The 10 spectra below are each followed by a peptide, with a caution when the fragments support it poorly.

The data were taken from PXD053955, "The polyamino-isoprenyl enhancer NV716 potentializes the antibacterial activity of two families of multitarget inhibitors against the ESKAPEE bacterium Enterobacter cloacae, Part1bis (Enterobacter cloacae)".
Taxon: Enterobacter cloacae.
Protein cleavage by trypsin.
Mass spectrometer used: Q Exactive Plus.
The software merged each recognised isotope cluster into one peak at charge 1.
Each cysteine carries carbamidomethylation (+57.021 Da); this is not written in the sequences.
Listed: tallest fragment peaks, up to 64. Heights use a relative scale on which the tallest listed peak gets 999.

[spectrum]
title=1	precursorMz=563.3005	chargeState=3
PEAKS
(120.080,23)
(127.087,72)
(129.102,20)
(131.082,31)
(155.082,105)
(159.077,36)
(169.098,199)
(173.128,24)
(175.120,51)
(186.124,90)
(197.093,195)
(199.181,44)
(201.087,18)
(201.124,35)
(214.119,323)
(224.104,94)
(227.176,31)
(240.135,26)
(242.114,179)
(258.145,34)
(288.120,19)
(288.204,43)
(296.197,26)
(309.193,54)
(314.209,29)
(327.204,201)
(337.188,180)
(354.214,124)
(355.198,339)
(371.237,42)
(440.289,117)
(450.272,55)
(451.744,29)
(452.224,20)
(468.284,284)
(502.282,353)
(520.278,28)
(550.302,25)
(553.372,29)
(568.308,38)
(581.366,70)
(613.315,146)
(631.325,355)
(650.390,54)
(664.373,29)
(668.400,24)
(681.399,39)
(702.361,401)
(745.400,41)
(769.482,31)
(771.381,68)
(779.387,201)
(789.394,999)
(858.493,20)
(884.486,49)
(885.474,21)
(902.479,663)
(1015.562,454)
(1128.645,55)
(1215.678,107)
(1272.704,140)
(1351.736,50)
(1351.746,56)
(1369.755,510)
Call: unassigned

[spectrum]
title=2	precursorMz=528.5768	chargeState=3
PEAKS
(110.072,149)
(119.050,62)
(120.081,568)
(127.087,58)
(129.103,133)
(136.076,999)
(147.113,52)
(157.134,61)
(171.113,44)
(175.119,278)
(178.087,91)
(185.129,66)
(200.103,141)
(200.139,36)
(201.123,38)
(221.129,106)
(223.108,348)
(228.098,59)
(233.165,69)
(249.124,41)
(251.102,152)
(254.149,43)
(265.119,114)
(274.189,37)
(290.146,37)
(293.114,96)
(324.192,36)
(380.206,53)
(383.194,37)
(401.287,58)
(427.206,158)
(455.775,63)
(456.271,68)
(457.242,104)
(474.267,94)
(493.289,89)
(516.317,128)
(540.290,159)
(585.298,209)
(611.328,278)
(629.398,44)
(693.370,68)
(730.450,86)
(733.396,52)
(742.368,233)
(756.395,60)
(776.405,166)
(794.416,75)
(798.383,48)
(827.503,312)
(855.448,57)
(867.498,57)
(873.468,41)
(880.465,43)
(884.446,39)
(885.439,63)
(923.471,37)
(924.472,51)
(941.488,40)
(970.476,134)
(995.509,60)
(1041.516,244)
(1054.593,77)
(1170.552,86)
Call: no confident match

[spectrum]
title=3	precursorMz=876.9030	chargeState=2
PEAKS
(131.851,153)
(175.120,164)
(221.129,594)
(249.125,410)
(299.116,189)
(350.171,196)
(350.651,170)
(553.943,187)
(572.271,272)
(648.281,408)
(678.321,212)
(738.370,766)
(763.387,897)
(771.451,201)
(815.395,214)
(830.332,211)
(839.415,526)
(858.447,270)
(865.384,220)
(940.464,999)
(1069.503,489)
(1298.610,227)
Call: unknown

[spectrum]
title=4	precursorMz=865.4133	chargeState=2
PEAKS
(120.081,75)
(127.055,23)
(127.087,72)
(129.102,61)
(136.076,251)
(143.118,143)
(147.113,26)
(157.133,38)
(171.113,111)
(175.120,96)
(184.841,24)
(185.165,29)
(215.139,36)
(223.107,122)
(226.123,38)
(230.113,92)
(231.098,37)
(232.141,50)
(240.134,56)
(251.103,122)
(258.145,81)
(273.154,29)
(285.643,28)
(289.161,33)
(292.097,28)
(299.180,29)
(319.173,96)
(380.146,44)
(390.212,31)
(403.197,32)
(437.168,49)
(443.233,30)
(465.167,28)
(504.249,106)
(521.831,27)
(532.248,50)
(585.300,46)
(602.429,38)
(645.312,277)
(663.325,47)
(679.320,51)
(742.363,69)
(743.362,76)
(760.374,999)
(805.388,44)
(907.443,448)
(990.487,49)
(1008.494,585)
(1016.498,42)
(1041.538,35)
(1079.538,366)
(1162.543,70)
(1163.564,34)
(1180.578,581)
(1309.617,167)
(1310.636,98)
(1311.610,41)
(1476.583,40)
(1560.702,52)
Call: unidentified

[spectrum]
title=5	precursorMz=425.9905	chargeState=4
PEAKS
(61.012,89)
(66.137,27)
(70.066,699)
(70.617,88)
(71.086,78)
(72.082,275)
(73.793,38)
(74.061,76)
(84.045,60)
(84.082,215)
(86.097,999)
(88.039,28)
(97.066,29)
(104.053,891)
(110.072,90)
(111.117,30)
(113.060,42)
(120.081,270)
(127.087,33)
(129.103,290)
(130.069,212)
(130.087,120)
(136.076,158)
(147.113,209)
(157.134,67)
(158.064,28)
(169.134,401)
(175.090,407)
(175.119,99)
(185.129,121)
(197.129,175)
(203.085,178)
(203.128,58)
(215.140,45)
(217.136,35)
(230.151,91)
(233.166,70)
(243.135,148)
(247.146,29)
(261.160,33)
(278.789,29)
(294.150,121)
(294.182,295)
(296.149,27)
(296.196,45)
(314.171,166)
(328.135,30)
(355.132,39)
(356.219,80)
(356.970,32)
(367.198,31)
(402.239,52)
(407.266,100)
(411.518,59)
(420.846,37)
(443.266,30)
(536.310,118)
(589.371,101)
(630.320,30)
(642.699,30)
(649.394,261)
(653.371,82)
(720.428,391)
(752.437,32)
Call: not identified

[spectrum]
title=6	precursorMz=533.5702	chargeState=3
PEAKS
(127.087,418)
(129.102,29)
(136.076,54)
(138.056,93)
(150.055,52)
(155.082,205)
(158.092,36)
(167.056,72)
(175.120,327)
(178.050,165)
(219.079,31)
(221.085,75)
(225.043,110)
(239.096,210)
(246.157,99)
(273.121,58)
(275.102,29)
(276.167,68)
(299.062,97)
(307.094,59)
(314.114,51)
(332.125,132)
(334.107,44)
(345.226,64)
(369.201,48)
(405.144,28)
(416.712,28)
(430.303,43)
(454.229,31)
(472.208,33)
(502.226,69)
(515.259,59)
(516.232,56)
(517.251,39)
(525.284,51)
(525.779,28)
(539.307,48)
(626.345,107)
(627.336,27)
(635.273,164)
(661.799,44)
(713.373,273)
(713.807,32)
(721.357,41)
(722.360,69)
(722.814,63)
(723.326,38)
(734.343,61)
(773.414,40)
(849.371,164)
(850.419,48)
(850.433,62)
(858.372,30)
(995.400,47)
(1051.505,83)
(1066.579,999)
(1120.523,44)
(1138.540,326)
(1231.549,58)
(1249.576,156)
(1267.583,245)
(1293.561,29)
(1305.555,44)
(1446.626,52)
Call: not identified

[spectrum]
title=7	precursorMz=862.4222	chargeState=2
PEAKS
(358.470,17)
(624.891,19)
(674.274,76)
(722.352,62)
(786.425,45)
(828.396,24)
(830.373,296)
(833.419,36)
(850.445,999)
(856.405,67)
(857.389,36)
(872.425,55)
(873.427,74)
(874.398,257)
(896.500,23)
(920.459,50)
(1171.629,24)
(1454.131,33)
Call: none found

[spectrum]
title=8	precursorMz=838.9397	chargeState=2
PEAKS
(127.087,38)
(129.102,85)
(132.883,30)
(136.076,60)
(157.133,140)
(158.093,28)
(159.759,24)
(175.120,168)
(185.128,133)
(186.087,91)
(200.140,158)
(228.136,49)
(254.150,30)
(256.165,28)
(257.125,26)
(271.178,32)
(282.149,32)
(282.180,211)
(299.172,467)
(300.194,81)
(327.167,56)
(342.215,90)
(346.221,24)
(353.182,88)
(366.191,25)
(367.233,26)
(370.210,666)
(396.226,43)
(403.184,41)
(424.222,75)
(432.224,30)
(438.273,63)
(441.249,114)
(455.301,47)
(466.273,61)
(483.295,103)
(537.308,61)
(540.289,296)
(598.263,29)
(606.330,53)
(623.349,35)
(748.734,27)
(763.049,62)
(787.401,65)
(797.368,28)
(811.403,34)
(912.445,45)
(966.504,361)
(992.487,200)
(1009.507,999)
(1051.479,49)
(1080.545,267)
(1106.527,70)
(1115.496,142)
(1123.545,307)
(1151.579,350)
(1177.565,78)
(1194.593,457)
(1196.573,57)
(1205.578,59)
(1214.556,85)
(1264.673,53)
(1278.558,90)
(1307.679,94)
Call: unidentified

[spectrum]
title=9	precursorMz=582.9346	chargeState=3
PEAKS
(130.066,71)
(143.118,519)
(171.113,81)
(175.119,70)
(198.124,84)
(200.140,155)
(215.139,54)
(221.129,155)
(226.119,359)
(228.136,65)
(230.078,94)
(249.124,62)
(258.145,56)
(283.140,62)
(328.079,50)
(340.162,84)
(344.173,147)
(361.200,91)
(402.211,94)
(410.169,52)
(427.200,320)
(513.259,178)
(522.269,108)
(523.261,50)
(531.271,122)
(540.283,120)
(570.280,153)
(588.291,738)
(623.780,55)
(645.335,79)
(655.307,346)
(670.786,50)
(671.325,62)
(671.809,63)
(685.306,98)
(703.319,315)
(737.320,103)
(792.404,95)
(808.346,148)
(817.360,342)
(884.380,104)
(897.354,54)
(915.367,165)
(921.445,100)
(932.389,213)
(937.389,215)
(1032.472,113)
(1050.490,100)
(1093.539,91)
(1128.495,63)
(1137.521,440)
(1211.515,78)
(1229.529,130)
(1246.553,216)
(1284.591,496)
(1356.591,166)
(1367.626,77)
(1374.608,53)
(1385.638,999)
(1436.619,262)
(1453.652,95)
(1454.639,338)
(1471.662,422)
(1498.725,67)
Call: unidentified

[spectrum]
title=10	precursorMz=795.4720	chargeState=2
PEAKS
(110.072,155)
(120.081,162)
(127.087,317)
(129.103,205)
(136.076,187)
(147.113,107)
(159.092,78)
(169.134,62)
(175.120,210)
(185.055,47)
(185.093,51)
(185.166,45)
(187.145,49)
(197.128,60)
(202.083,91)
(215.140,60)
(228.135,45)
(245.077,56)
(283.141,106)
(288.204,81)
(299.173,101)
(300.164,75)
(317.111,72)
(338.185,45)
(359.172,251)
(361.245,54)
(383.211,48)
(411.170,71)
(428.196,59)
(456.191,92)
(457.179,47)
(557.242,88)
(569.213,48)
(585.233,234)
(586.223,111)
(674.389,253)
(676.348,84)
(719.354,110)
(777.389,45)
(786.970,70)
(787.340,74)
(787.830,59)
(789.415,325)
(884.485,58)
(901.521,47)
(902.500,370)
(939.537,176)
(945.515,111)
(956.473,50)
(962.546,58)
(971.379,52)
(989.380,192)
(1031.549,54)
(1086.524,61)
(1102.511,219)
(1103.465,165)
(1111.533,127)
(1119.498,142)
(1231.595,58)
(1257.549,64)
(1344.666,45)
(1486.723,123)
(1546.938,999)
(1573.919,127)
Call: unknown